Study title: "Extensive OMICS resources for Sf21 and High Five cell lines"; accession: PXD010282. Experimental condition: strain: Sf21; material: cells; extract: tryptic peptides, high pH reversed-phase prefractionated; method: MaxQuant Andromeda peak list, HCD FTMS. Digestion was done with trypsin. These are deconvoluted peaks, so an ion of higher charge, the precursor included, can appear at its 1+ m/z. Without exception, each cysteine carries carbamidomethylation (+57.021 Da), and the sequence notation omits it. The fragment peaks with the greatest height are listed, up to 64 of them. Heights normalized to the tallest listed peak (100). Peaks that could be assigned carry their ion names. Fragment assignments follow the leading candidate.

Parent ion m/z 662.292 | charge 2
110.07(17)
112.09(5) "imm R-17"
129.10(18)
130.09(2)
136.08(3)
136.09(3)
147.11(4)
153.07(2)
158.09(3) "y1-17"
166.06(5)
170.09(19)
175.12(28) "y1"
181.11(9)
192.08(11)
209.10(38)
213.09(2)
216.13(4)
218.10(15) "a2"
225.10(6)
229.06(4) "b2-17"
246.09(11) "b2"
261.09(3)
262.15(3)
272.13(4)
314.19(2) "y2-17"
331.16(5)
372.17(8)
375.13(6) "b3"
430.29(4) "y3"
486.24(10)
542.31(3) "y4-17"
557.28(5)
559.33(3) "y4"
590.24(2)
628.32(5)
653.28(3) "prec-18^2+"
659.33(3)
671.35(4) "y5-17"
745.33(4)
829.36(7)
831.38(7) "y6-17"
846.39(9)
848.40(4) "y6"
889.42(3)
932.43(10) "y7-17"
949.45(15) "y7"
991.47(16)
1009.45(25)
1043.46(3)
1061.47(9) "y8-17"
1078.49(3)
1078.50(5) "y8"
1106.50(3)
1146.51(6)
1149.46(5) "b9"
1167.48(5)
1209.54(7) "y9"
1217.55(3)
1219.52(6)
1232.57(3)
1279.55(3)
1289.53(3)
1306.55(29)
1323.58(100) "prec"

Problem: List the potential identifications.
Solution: NMETCEEVRR - 0.99

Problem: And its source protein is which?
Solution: Retinol dehydrogenase 13-like (LOC118275700, A0A2H1V0I4, Spodoptera frugiperda), residues 74 to 83.

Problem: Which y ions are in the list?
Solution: y1, y3, y4, y6, y7, y8 and y9.

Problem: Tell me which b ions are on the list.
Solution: b2, b3 and b9.